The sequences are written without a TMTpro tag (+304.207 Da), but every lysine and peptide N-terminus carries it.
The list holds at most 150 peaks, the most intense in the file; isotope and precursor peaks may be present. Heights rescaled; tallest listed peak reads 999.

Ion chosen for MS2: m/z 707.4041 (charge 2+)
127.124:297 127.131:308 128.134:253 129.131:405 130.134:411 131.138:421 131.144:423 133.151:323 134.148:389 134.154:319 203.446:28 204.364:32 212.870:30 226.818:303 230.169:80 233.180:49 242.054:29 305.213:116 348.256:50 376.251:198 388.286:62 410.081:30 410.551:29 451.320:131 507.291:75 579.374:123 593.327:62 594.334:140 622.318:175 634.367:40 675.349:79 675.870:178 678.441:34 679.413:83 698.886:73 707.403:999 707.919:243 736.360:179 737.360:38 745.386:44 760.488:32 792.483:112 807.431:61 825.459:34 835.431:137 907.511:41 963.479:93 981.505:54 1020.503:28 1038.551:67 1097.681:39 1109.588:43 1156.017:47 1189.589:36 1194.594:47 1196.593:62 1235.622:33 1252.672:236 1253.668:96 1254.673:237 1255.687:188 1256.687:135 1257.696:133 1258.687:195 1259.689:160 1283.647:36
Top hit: AMDNVQK (prob. 0.99)
Elemental formula: C48[13C]14H106N12[15N]4O18S
Theoretical neutral mass: 1412.7943 Da
Mass error: -0.4 ppm
Backbone bonds with an ion: 6 of 6
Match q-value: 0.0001
Taxon: Bdellovibrio bacteriovorus
Observed mass: 1412.794 Da
Residues the ladder does not order: none
Fragment annotation: 127.124 is tag reporter, 127.131 is tag reporter, 128.134 is tag reporter, 129.131 is tag reporter, 130.134 is tag reporter, 131.138 is tag reporter, 131.144 is tag reporter, 133.151 is tag reporter, 134.148 is tag reporter, 134.154 is tag reporter, 305.213 is tag ion, 348.256 is a(1), 376.251 is b(1), 451.320 is y(1), 507.291 is b(2), 579.374 is y(2), 594.334 is a(3), 622.318 is b(3), 678.441 is y(3), 698.886 is p-17^2, 707.403 is p^2, 736.360 is b(4), 737.360 is b(4) isotope, 792.483 is y(4), 807.431 is a(5), 835.431 is b(5), 907.511 is y(5), 963.479 is b(6), 1038.551 is y(6)

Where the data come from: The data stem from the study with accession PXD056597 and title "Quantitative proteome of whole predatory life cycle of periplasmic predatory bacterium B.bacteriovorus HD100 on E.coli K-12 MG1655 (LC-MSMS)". The analysed material came from Bdellovibrio bacteriovorus HD100. Recorded for this sample: strain: HD100 and K-12 MG1655; material: cell pellet; genotype: wild type; medium: Ca/HEPES buffer. The peptides come from proteins digested with trypsin. Analysis was carried out on Orbitrap Fusion Lumos.